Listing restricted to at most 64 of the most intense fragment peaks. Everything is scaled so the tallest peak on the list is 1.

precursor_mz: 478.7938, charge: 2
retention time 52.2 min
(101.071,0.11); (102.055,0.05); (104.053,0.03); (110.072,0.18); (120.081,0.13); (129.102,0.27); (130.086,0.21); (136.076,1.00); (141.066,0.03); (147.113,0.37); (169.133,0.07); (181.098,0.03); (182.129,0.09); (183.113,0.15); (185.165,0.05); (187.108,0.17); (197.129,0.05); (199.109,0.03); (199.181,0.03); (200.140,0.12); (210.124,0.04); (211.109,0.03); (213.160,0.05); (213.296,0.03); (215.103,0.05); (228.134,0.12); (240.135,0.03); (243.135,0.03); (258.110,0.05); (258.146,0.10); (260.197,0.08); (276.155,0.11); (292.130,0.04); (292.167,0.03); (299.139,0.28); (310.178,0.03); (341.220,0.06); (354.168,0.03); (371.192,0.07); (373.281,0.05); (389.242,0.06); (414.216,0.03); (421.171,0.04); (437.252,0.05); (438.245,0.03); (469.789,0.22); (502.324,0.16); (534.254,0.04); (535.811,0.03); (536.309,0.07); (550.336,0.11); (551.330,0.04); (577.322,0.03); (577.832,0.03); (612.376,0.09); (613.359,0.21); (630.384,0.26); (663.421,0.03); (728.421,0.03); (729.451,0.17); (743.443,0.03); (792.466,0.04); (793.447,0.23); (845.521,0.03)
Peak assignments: y1 = 147.113; y2 = 276.155; y3 = 389.242; y4 = 502.324; y5 = 630.384; y6 = 729.451; b2 = 228.134; y1-H2O = 129.102; y1-NH3 = 130.086; y2-H2O = 258.146; y5-H2O = 612.376; y5-NH3 = 613.359; b2-H2O = 210.124; b2-NH3 = 211.109; b3-NH3 = 310.178; b4-H2O = 437.252; b5-H2O = 550.336; b6-H2O = 663.421; b7-H2O = 792.466; b7-NH3 = 793.447; a1 = 101.071; a2 = 200.140; parent-H2O++ = 469.789; internal IE = 243.135; internal VQL = 341.220; E immonium = 102.055
Top candidate: QVVQLIEK
Estimated probability: 0.99
Other possibilities: n/a
Modifications: none | Precursor mass error: +2.9 ppm | Bonds covered: 6 of 7 | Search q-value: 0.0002 | Observed mass: 955.573 Da | Order not shown by the fragments: Q1-V2

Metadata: Material from Mus musculus was analysed. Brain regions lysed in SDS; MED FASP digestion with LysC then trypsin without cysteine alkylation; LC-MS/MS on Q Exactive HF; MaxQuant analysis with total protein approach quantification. Sample details: strain: C57BL/10J; extract: SDS lysate, MED FASP LysC and trypsin digest. Protease: trypsin. MS/MS on Q Exactive HF, fragmentation by HCD.